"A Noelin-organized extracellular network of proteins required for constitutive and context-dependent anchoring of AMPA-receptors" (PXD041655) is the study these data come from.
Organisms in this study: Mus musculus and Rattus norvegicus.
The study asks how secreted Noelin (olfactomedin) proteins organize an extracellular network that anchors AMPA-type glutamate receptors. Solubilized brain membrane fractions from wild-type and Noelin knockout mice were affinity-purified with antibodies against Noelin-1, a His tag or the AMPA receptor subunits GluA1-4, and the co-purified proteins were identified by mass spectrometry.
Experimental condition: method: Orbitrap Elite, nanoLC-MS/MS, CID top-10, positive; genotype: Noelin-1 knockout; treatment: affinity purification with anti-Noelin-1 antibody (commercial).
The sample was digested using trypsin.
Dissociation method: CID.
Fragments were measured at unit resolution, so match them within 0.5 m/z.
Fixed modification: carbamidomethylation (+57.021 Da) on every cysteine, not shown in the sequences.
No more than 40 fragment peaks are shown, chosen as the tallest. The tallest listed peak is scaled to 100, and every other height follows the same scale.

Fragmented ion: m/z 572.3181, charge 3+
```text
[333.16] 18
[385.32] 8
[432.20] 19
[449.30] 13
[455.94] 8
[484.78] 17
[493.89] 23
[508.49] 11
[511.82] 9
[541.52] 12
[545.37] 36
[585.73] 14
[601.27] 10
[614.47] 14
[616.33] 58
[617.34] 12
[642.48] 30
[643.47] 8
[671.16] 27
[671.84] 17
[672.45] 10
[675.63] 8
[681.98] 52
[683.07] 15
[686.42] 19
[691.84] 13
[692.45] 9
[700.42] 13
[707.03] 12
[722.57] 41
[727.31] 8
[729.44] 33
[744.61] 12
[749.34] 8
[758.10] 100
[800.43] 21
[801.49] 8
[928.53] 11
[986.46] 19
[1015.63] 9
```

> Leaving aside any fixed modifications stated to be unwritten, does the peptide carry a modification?
No, there is none to report.

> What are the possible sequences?
1. SLATGGNVSQALALVGEK: 0.99

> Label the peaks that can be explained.
y3 (333.16) | b9-18(2+) (385.32) | y4 (432.20) | b10-18(2+) (449.30) | y9-18(2+) (455.94) | b11-18(2+) (484.78) | b11(2+) (493.89) | y10(2+) (508.49) | y5 (545.37) | b13(2+) (585.73) | b7 (601.27) | y6 (616.33) | y6 isotope (617.34) | b14(2+) (642.48) | y14(2+) (671.84) | b15(2+) (691.84) | b8 (700.42) | y15(2+) (722.57) | y7 (729.44) | y16(2+) (758.10) | y8 (800.43) | y8 isotope (801.49) | y9 (928.53) | b11 (986.46) | y10 (1015.63)